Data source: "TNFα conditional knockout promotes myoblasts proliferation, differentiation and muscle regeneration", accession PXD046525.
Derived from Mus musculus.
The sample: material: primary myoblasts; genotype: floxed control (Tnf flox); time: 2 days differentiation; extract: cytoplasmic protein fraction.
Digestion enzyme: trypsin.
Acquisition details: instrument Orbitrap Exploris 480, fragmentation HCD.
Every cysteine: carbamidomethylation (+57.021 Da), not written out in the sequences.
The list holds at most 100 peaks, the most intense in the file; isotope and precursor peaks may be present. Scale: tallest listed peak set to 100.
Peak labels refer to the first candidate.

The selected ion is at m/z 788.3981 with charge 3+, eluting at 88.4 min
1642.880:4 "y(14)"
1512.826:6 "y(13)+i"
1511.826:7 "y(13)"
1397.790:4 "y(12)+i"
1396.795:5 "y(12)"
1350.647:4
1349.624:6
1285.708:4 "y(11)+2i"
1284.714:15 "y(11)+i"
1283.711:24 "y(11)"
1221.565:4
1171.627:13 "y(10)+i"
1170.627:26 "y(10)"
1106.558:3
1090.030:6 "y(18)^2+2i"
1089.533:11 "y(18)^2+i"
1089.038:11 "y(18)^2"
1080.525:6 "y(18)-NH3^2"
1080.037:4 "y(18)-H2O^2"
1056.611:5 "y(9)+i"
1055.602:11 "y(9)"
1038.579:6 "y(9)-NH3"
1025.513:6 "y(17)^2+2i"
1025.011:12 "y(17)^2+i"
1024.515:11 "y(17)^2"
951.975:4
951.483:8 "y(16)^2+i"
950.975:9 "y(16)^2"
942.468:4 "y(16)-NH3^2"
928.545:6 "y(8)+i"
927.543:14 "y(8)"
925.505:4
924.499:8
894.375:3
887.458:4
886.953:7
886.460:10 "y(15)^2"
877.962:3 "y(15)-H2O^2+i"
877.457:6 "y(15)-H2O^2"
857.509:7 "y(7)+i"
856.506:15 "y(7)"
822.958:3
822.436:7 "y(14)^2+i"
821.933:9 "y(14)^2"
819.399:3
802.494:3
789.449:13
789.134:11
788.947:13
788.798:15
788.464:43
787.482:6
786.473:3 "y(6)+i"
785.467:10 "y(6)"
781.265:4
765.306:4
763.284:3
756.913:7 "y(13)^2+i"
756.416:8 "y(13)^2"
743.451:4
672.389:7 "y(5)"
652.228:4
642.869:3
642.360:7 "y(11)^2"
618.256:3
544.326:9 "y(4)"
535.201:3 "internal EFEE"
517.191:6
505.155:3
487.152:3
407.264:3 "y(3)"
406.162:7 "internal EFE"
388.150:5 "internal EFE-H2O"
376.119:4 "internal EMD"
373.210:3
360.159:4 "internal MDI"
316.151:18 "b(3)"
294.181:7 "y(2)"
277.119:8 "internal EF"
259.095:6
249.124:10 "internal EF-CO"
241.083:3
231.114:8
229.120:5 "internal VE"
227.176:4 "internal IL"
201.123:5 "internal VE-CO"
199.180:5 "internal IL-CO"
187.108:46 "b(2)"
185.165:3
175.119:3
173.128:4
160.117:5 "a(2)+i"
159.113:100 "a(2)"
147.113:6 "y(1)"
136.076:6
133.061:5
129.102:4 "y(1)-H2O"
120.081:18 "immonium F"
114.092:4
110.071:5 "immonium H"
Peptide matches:
- SVEFEEMDILDQAALQHLFK (90%)
Modified residues: none | Chemical formula: C106H163N25O34S | Error: +8.9 ppm | Matched intensity: 72% | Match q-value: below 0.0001 | Protein: UDP-glucose 4-epimerase (Gale, Q8R059) | Organism: Mus musculus | Measured neutral mass: 2362.172 Da | Residues the ladder does not order: S1-V2